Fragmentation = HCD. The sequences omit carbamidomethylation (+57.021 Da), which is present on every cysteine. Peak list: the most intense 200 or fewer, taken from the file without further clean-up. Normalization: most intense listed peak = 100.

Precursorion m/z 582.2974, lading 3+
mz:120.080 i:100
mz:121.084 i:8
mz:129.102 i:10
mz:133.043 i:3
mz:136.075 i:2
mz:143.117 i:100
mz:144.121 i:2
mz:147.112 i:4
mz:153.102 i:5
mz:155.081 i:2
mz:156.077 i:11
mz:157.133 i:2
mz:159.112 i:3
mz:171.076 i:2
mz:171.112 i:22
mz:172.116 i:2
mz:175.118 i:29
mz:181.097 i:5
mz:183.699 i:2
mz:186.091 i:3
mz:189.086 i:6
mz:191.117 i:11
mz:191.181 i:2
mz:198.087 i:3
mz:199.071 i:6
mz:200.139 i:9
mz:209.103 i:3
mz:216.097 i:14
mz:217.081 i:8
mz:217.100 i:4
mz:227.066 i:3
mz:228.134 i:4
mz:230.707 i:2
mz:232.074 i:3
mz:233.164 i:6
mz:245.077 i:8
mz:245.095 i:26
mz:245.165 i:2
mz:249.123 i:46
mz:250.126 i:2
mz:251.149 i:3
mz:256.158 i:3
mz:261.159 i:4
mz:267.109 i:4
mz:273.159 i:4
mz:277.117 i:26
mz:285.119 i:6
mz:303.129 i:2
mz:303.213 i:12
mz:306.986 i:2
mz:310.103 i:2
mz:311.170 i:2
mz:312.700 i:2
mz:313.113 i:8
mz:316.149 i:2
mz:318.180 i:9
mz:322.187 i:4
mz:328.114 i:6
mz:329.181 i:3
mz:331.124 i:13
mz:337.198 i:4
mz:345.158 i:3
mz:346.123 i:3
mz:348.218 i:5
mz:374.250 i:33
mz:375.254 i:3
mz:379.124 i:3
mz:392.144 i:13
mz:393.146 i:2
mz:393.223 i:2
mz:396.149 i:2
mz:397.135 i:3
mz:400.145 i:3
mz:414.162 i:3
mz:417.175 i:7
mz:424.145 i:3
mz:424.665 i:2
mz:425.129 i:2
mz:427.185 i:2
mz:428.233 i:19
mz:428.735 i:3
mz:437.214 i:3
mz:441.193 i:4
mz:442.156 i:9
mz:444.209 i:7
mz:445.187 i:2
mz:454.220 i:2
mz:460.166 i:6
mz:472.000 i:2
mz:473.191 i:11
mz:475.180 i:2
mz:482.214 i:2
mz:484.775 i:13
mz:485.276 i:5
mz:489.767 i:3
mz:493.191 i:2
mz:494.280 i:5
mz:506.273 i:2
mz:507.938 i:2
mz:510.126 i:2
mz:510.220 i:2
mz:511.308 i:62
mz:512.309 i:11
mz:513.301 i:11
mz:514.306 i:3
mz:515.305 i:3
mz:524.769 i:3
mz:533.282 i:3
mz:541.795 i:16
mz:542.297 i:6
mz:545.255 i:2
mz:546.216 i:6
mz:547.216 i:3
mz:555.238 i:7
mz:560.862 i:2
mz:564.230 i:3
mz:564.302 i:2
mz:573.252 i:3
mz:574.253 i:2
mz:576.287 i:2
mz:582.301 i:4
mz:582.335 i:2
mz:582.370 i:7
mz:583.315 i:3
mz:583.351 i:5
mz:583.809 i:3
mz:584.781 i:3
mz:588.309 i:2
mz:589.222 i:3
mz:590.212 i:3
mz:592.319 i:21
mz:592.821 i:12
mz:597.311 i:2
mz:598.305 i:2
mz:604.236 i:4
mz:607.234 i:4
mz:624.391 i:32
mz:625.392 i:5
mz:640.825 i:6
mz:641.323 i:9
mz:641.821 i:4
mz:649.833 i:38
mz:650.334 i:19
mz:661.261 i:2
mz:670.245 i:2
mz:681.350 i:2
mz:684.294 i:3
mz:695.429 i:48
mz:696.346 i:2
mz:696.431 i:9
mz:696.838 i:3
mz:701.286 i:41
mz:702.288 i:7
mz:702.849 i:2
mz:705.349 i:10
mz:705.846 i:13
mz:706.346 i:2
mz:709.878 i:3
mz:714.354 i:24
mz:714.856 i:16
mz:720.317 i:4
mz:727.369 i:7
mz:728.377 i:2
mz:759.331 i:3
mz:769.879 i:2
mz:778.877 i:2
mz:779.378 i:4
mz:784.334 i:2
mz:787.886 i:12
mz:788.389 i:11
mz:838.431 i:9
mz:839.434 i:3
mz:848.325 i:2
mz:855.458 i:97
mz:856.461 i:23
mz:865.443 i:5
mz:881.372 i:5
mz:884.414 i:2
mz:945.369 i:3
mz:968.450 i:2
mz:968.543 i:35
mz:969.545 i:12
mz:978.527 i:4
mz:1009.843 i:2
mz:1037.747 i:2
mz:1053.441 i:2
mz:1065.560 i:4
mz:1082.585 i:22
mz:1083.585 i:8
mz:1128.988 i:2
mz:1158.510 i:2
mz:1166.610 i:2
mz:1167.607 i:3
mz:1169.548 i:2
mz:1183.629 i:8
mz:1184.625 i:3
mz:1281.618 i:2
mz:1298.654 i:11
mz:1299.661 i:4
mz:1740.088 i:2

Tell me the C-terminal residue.
That is arginine (R).

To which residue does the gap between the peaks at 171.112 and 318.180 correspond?
The observed gap, 147.068, agrees with the residue mass of phenylalanine (F), 147.068.

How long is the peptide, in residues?
Number of residues: 15.

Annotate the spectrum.
120.080 = imm F; 143.117 = a2; 855.458 = y7; 511.308 = y4; 695.429 = y6; 249.123 = internal-FE-CO; 649.833 = y11++; 968.543 = y8; 374.250 = y3; 624.391 = y5; 175.118 = y1; 277.117 = internal-FE; 714.354 = y12++; 856.461 = y7 iso1; 1082.585 = y9; 171.112 = b2; 592.319 = y10++; 428.233 = y7++; 650.334 = y11++ iso1; 541.795 = y9++; 714.856 = y12++ iso1; 216.097 = internal-TN; 331.124 = internal-DTN; 484.775 = y8++; 705.846 = y12-NH3++; 392.144 = internal-FED; 303.213 = y2; 787.886 = y13++; 592.821 = y10++ iso1; 969.545 = y8 iso1; 788.389 = y13++ iso1; 1298.654 = y11; 512.309 = y4 iso1; 705.349 = y12-H2O++; 696.431 = y6 iso1; 318.180 = b3; 641.323 = y11-NH3++; 200.139 = internal-AK; 838.431 = y7-NH3; 1083.585 = y9 iso1; 245.077 = internal-ED; 121.084 = imm F iso1; 217.081 = internal-DT; 313.113 = internal-DTN-H2O; 1183.629 = y10; 444.209 = internal-DTNL; 328.114 = internal-EDT-H2O; 640.825 = y11-H2O++; 189.086 = internal-DT-CO; 542.297 = y9++ iso1; 460.166 = internal-EDTN; 199.071 = internal-DT-H2O; 233.164 = internal-LF-CO; 485.276 = y8++ iso1; 625.392 = y5 iso1; 348.218 = y6++; 494.280 = y4-NH3; 153.102 = b2-H2O; 217.100 = internal-TN iso1; 641.821 = y11-NH3++ iso1; 1065.560 = y9-NH3; 779.378 = y13-NH3++; 1299.661 = y11 iso1; 228.134 = internal-NL; 261.159 = internal-LF; 322.187 = internal-AIH; 337.198 = internal-HAK; 329.181 = internal-TNL; 839.434 = y7-NH3 iso1; 533.282 = y9-NH3++; 345.158 = internal-LCA; 251.149 = internal-IH; 428.735 = y7++ iso1; 1184.625 = y10 iso1; 227.066 = internal-ED-H2O; 256.158 = y4++; 346.123 = internal-EDT; 375.254 = y3 iso1; 1167.607 = y10-NH3 iso1; 232.074 = internal-CA; 133.043 = imm C(cam); 759.331 = b7-H2O; 209.103 = internal-HA; 198.087 = internal-TN-H2O; 576.287 = precursor-H2O+++; 250.126 = internal-FE-CO iso1; 172.116 = b2 iso1; 482.214 = internal-CAIH; 778.877 = y13-H2O++; 493.191 = internal-FEDT; 393.146 = internal-FED iso1; 1166.610 = y10-NH3; 706.346 = y12-NH3++ iso1; 311.170 = internal-TNL-H2O; 144.121 = a2 iso1; 393.223 = internal-AIHA; 312.700 = y5++

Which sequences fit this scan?
GLFEDTNLCAIHAKR - 0.99

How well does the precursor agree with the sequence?
Taking 582.2982 as the calculated m/z, the error equals -1.3 ppm.

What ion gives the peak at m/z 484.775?
The peak at m/z 484.775 belongs to y8++, i.e. the last 8 residues (LCAIHAKR), charge 2+.

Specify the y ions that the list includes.
y1, y2, y3, y4, y5, y6, y7, y8, y9, y10, y11, y12 and y13.

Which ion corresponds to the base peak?
At m/z 120.080 the ion is imm F, which denotes the immonium ion of phenylalanine.